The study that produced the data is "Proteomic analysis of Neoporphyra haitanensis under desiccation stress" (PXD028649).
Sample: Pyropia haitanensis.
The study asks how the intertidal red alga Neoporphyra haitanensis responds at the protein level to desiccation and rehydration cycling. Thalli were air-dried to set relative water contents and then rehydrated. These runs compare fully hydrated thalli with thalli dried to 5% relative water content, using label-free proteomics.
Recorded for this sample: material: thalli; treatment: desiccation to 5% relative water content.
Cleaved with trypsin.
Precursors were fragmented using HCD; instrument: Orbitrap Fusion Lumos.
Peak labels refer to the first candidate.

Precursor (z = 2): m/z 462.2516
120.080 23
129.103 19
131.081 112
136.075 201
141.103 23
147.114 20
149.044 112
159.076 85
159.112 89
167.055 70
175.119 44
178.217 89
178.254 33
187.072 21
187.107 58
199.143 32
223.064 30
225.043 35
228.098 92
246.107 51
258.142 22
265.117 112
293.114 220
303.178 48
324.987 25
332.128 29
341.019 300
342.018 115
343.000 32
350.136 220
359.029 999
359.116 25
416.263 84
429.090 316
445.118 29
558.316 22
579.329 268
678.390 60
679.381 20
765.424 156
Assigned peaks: y1 +R (175.119) | y3 +AG (303.178) | y4 +L (416.263) | y5 +Y (579.329) | y6 +V (678.390) | y7 +S (765.424) | b2 +SA (159.076) | b3 +S (246.107) | b3-H2O (228.098) | a2 (131.081) | immonium Y (136.075)
Candidate peptides:
* SASVYLAGR, 0.99
Modifications: none
Chemical formula: C40H66N12O13
Theoretical neutral mass: 922.4872 Da
Precursor error: +1.5 ppm
Backbone bonds with an ion: 6 of 8
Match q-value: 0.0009
Termini: one end was not made by the enzyme